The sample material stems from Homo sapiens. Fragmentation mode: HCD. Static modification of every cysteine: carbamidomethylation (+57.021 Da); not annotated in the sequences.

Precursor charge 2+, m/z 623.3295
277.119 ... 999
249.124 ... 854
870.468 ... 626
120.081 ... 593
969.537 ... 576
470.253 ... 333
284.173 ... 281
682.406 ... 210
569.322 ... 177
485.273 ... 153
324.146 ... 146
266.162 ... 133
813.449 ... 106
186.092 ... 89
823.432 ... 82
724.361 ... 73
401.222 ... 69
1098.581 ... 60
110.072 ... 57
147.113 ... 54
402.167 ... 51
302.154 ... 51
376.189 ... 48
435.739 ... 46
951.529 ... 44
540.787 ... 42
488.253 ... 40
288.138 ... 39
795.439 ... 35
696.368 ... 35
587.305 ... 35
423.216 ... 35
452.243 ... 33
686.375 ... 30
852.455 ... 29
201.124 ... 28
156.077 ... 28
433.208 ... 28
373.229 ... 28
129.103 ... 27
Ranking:
#1 FEVGMLVWHK [secure]
Calculated monoisotopic mass: 1244.6376 Da
Backbone bonds with an ion: 9 of 9
From protein: PWWP domain-containing DNA repair factor 3A (PWWP3A, Q2TAK8)
Order not shown by the fragments: none
Identified fragments: 277.12 is b2+ | 249.12 is a2+ | 870.47 is y7+ | 120.08 is F immonium | 969.54 is y8+ | 470.25 is y3+ | 284.17 is y2+ | 682.41 is y5+ | 569.32 is y4+ | 485.27 is y8++ | 324.15 is int. WH | 266.16 is y2-H2O+ | 813.45 is y6+ | 401.22 is int. VGML | 1098.58 is y9+ | 110.07 is H immonium | 147.11 is y1+ | 302.15 is int. GML | 376.19 is b3+ | 435.74 is y7++ | 540.79 is y9-H2O++ | 288.14 is int. VGM | 423.22 is int. VWH | 452.24 is y3-H2O+ | 433.21 is b4+ | 129.10 is y1-H2O+